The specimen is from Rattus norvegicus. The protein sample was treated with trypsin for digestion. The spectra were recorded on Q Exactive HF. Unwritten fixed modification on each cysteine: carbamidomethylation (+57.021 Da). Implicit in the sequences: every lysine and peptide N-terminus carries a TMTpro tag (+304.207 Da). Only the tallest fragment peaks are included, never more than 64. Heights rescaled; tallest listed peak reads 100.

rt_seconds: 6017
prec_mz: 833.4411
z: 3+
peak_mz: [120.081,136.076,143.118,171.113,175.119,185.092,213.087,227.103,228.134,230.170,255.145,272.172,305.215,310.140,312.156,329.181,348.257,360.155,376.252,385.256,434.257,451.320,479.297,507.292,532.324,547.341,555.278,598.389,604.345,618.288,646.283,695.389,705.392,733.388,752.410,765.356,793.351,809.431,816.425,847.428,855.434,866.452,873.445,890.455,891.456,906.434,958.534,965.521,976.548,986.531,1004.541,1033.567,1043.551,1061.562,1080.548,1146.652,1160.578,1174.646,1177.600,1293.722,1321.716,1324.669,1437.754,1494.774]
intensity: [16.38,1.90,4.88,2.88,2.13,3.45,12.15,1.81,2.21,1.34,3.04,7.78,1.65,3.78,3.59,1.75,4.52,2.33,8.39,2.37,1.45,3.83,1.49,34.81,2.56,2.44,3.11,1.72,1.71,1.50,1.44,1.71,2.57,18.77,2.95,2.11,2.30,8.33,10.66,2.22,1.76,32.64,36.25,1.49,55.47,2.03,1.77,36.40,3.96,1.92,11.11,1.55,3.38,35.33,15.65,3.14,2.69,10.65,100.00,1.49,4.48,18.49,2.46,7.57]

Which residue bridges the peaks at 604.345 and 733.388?
The residue matching the gap of 129.043 is glutamate (E), residue mass 129.043.

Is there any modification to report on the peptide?
No, there is none to report.

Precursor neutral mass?
In daltons, 2497.301, from (m/z − 1.00728) × 3.

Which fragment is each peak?
175.119 → y(1) +R
272.172 → y(2) +P
385.256 → y(3) +L
532.324 → y(4) +F
695.389 → y(5) +Y
752.410 → y(6) +G
809.431 → y(7) +G
866.452 → y(8) +G
965.521 → y(9) +V
1080.548 → y(10) +D
1177.600 → y(11) +P
1324.669 → y(12) +F
1437.754 → y(13) +L
1494.774 → y(14) +G
376.252 → b(1) +A
507.292 → b(2) +M
604.345 → b(3) +P
733.388 → b(4) +E
891.456 → b(6) +TG
1004.541 → b(7) +I
1061.562 → b(8) +G
1174.646 → b(9) +L
1321.716 → b(10) +F
255.145 → y(2)-NH3
1160.578 → y(11)-NH3
816.425 → b(5)-H2O
873.445 → b(6)-H2O
986.531 → b(7)-H2O
1043.551 → b(8)-H2O
348.257 → a(1)
479.297 → a(2)
705.392 → a(4)
976.548 → a(7)
1033.567 → a(8)
1146.652 → a(9)
1293.722 → a(10)
143.118 → internal GI-CO
171.113 → internal GI
185.092 → internal PD-CO
213.087 → internal PD
227.103 → internal PE
228.134 → internal GIG
312.156 → internal PDV
329.181 → internal TGIG
360.155 → internal FPD
555.278 → internal PETGIG
120.081 → imm F
136.076 → imm Y
305.215 → tag ion

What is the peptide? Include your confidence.
AMPETGIGLFPDVGGGYFLPR
Est. probability: 0.99
Close rivals: -

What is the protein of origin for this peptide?
3-hydroxyisobutyryl-CoA hydrolase, mitochondrial (Hibch, Q5XIE6), residues 165 to 185.